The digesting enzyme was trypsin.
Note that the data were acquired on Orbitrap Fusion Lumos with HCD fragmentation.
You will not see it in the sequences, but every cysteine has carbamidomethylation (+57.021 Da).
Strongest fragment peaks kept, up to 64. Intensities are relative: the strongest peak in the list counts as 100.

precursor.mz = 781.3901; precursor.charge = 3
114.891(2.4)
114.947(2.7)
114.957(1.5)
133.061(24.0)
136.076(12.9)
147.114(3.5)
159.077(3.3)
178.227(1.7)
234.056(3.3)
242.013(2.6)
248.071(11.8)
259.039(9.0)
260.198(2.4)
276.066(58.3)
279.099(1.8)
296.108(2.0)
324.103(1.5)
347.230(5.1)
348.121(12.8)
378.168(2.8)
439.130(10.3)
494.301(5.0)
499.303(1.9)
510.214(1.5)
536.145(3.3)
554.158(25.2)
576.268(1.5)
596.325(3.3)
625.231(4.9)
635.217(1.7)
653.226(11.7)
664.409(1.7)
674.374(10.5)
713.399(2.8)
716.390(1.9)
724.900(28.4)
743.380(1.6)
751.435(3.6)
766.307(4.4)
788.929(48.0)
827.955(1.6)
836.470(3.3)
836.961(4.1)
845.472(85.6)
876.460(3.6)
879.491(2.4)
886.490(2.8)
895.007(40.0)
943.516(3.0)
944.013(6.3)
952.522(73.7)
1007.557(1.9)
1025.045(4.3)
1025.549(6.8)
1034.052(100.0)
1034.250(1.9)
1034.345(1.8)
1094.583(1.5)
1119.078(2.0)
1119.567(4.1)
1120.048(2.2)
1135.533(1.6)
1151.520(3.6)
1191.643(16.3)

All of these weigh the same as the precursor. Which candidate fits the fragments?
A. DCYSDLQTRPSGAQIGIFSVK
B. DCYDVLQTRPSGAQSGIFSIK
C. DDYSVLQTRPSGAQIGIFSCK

The answer is B.

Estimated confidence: very strong, 99%
Peak labels:
- immonium Y, 136.08
- y1, 147.11
- a2, 248.07
- y2, 260.20
- b2, 276.07
- YD internal, 279.10
- CY-CO internal, 296.11
- CY internal, 324.10
- y3, 347.23
- YDV internal, 378.17
- b3, 439.13
- y4, 494.30
- LQTR internal, 499.30
- b4-H2O, 536.15
- b4, 554.16
- b9²⁺, 576.27
- y12²⁺, 596.33
- a5, 625.23
- b5-H2O, 635.22
- b5, 653.23
- y6, 664.41
- y13²⁺, 674.37
- y14-NH3²⁺, 716.39
- y14²⁺, 724.90
- y7, 751.44
- b6, 766.31
- y15²⁺, 788.93
- y16-H2O²⁺, 836.47
- y16-NH3²⁺, 836.96
- y16²⁺, 845.47
- y8, 879.49
- y17-NH3²⁺, 886.49
- y17²⁺, 895.01
- y18-H2O²⁺, 943.52
- y18-NH3²⁺, 944.01
- y18²⁺, 952.52
- y10, 1007.56
- y19-H2O²⁺, 1025.05
- y19-H2O²⁺ M+1, 1025.55
- y19²⁺, 1034.05
- y11, 1094.58
- b9, 1151.52
- y12, 1191.64